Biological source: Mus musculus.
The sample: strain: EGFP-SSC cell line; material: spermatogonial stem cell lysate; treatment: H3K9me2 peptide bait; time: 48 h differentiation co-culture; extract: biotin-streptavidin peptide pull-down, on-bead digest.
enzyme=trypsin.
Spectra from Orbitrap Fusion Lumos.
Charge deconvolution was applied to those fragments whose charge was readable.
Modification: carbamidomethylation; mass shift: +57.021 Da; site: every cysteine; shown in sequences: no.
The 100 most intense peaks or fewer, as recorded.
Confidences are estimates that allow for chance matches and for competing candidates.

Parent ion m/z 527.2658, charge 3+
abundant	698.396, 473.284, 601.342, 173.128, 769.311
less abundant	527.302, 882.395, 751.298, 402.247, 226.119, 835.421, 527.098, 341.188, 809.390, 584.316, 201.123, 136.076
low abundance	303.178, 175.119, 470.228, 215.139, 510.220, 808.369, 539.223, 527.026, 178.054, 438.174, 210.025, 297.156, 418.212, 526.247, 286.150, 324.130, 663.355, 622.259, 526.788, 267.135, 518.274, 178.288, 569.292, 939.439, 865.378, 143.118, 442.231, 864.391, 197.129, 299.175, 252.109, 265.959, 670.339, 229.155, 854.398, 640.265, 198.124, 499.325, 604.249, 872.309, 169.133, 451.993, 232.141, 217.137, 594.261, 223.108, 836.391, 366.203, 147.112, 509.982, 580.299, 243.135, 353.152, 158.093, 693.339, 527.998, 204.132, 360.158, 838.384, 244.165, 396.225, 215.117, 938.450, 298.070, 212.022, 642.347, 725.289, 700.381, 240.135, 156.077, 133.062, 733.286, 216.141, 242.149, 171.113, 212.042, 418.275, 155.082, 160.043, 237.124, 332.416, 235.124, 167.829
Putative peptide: GEHNTTELPQAVAGR
Confidence: 0.99
Lower-ranked matches: -
Modifications: none
Chemical formula: C65H106N22O24
Calculated monoisotopic mass: 1578.7750 Da
Backbone bonds with an ion: 12 of 14
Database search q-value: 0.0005
From protein: Suppressor of SWI4 1 homolog (Ppan, Q91YU8)
Residues: 246-260
Species: Mus musculus
Precursor neutral mass: 1578.776 Da
Termini: one end was not made by the enzyme
Peaks accounted for: 143.118 internal-AV-CO | 158.093 y1-NH3 | 171.113 internal-AV | 175.119 y1 | 198.124 internal-PQ-CO | 215.117 y2-NH3 | 215.139 internal-EL-CO | 216.141 internal-EL-CO 13C | 226.119 internal-PQ | 232.141 y2 | 242.149 internal-AVA | 243.135 internal-EL | 252.109 internal-HN | 286.150 y3-NH3 | 297.156 internal-PQA | 303.178 y3 | 324.130 b3 | 341.188 y7-NH3^2 | 396.225 internal-PQAV | 402.247 y4 | 438.174 b4 | 473.284 y5 | 539.223 b5 | 584.316 y6-NH3 | 601.342 y6 | 622.259 b6-H2O | 640.265 b6 | 698.396 y7 | 751.298 b7-H2O | 769.311 b7 | 854.398 a8 | 864.391 b8-H2O | 865.378 b8-NH3 | 882.395 b8